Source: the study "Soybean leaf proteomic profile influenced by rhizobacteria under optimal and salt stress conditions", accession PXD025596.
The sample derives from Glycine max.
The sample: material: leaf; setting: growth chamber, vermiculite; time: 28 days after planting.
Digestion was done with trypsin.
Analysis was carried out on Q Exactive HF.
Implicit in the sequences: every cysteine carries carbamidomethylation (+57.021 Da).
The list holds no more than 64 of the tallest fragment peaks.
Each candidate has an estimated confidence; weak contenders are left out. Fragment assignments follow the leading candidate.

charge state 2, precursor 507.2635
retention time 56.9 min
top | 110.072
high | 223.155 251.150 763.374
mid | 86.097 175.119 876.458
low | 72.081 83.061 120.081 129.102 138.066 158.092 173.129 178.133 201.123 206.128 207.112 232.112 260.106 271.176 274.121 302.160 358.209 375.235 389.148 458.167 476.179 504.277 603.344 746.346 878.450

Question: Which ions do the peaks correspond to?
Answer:
175.119	y1 +R
375.235	y3 +SI
504.277	y4 +E
603.344	y5 +V
763.374	y6 +C
876.458	y7 +L
251.150	b2 +HL
158.092	y1-NH3
271.176	y2-NH3
358.209	y3-NH3
746.346	y6-NH3
223.155	a2
173.129	int(SI-CO)
201.123	int(SI)
232.112	int(CV-CO)
260.106	int(CV)
274.121	int(LC)
389.148	int(CVE)
476.179	int(CVES)
72.081	Imm-V
86.097	Imm-L/I
110.072	Imm-H

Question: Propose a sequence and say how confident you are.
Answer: HLCVESIR
Certainty: 99%

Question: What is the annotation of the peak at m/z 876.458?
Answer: m/z 876.458, ion y7, the last 7 residues (LCVESIR), charge 1+.

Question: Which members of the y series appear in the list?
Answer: y1, y3, y4, y5, y6 and y7.

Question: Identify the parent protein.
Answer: NAD-dependent epimerase/dehydratase domain-containing protein (LOC100806281, A0A0R4J4L1), residues 246 to 253 (not unique: other genes encoding it, 4).